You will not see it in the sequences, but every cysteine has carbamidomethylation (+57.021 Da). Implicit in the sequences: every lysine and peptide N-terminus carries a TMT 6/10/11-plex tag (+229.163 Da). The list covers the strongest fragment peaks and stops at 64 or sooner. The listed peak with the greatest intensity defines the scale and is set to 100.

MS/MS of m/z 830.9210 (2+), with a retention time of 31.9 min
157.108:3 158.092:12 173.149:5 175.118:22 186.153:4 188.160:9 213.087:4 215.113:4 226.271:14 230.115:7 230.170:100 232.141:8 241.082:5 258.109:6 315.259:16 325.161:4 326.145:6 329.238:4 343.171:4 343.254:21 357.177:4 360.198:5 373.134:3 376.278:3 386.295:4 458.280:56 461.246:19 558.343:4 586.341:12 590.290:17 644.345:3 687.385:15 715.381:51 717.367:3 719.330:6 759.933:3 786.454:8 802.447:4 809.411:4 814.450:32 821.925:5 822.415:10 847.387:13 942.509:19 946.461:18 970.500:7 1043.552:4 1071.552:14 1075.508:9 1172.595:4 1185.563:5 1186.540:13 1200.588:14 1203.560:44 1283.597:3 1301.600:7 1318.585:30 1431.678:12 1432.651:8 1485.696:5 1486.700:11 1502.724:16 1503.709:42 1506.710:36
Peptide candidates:
* LDQEVQEETQGR	0.99
Chemical formula: C65[13C]4H114N19[15N]O27 | Precursor error: +0.5 ppm | Backbone bonds with an ion: 11 of 11 | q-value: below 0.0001 | From protein: Myeloid cell surface antigen CD33 (CD33, P20138) | Position in protein: 78-89 | Order not fixed by the main ion series: none
Interpreted peaks:
  157.108 y1-H2O
  158.092 y1-NH3
  175.118 y1
  215.113 y2-NH3
  230.115 internal TQ
  230.170 intact tag
  232.141 y2
  258.109 internal QE
  315.259 a1
  343.171 y3-NH3
  343.254 b1
  357.177 internal QEV
  360.198 y3
  373.134 internal DQE
  458.280 b2
  461.246 y4
  558.343 a3
  586.341 b3
  590.290 y5
  687.385 a4
  715.381 b4
  719.330 y6
  786.454 a5
  814.450 b5
  822.415 precursor-NH3++
  847.387 y7
  942.509 b6
  946.461 y8
  1043.552 a7
  1071.552 b7
  1075.508 y9
  1172.595 a8
  1186.540 y10-NH3
  1200.588 b8
  1203.560 y10
  1318.585 y11

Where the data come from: Species of origin: Homo sapiens. Conditions of this sample: strain: SaOS-2; material: osteosarcoma cells; tmt mix: MST4 overexpression and empty vector control, three replicates each. Peptides were produced with trypsin as the protease. Recorded with HCD fragmentation (instrument: Orbitrap Fusion).